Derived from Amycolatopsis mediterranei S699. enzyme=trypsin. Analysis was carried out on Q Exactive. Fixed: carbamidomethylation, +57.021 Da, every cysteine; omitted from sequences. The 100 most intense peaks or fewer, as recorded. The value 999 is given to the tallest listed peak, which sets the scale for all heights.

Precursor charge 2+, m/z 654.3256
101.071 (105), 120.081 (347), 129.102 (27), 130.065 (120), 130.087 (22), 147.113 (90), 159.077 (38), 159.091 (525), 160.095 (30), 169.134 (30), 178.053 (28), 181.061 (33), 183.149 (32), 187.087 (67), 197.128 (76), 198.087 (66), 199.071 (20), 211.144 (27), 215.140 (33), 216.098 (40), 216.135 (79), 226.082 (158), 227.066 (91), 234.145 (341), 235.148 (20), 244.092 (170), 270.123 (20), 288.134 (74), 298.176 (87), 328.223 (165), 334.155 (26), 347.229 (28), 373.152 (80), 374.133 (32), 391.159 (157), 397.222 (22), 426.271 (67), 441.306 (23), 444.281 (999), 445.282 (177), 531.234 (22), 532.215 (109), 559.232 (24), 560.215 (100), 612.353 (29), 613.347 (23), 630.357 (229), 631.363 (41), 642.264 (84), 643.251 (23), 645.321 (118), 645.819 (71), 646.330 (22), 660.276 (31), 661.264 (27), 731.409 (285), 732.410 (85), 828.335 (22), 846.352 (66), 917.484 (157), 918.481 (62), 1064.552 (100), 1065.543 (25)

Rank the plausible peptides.
QDFWTWPLSK
Estimated confidence: 99%

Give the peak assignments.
[(444.281, "y4"), (159.091, "W immonium"), (120.081, "F immonium"), (234.145, "y2"), (731.409, "y6"), (630.357, "y5"), (445.282, "y4 iso1"), (244.092, "b2"), (226.082, "b2-H2O"), (917.484, "y7"), (391.159, "b3"), (645.321, "p-H2O²⁺"), (101.071, "a1"), (1064.552, "y8"), (560.215, "b4-NH3"), (227.066, "b2-NH3"), (147.113, "y1"), (298.176, "int PLS"), (732.410, "y6 iso1"), (373.152, "b3-H2O"), (216.135, "y2-H2O"), (288.134, "int WT"), (645.819, "p-H2O²⁺ iso1"), (426.271, "y4-H2O"), (846.352, "b6-H2O"), (918.481, "y7 iso1"), (631.363, "y5 iso1"), (216.098, "a2"), (374.133, "b3-NH3"), (183.149, "int PL-CO"), (660.276, "b5-H2O"), (160.095, "W immonium iso1"), (612.353, "y5-H2O"), (347.229, "y3"), (211.144, "int PL"), (661.264, "b5-NH3"), (129.102, "y1-H2O"), (334.155, "int FW"), (559.232, "b4-H2O"), (397.222, "int WPL"), (130.087, "y1-NH3"), (270.123, "int WT-H2O"), (235.148, "y2 iso1")]

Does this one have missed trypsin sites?
Count: 0.

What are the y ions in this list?
y1, y2, y3, y4, y5, y6, y7 and y8.

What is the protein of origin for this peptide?
Glycine amidinotransferase (RAM_32010, A0A9R0P264), residues 168 to 177.

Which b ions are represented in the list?
b2 and b3.